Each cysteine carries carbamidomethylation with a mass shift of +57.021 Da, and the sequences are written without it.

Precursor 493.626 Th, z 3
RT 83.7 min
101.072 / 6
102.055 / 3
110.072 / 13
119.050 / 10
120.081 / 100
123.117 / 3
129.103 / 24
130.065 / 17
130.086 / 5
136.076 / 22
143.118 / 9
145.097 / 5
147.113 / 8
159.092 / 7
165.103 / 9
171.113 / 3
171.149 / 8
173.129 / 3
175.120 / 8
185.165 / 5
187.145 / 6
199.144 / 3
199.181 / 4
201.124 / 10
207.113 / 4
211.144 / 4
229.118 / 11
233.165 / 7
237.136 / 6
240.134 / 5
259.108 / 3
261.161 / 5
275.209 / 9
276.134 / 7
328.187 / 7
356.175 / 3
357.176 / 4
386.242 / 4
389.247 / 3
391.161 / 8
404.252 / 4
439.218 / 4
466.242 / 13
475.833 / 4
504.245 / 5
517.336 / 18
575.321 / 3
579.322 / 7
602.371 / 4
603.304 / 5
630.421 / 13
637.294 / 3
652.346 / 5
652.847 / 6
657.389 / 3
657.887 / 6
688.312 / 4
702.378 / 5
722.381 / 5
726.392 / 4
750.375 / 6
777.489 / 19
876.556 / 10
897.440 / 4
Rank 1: FQDLVVFILEKK, probability 99%
Modified residues: none; Formula: C72H115N15O18; Share of listed intensity explained: 59%; Bonds covered: 10 of 11; Measured neutral mass: 1477.856 Da; Order taken from the database: F1-Q2
Peak identities:
101.072 imm Q
102.055 imm E
120.081 imm F
129.103 y1-18
130.086 y1-17
147.113 y1
171.149 int. VV-28
199.144 int. VV
201.124 int. DL-28
229.118 int. DL
233.165 int. FI-28
259.108 b2-17
261.161 int. FI
275.209 y2
276.134 b2
328.187 int. DLV
357.176 int. QDL
386.242 y3-18
389.247 y6(2+)
391.161 b3
404.252 y3
504.245 b4
517.336 y4
602.371 y10(2+)
630.421 y5
657.389 y11-18(2+)
702.378 b6
777.489 y6
876.556 y7

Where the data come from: Species of origin: Homo sapiens. Experimental condition: extract: K-GG peptide immunoprecipitation. The peptides result from digestion with trypsin. Fragmentation was done with HCD.